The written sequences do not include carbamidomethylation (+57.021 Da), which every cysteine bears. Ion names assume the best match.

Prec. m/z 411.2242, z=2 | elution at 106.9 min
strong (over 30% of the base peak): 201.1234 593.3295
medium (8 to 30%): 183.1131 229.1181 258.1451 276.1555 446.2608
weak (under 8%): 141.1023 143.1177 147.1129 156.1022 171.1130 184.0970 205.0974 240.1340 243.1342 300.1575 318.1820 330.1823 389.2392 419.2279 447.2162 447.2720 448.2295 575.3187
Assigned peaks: 201.1234 = a2, 593.3295 = y5, 446.2608 = y4, 258.1451 = y2-18, 276.1555 = y2, 229.1181 = b2, 147.1129 = y1, 318.1820 = internal LFG, 389.2392 = y3, 171.1130 = internal GI, 205.0974 = internal FG, 143.1177 = internal GI-28, 243.1342 = internal IE, 300.1575 = internal GIE, 575.3187 = y5-18
ID: DLFGIEK
Confidence: firm, 99%
Also possible: none
PTMs: none
Formula: C38H60N8O12
Error: +0.9 ppm
Explained intensity: 86%
Bond coverage: 5 of 6
Neutral mass: 820.434 Da
Order taken from the database: D1-L2

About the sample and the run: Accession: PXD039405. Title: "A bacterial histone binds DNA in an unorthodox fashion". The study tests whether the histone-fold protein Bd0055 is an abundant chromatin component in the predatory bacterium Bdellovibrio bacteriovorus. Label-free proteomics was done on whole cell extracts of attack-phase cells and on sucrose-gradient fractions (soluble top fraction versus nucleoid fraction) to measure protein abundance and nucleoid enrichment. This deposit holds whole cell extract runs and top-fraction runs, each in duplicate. Recorded for this sample: organism: Bdellovibrio bacteriovorus; material: cells; extract: whole cell extract; method: Q Exactive, HCD, 120 min gradient. Protease: trypsin. The experiment used HCD for fragmentation.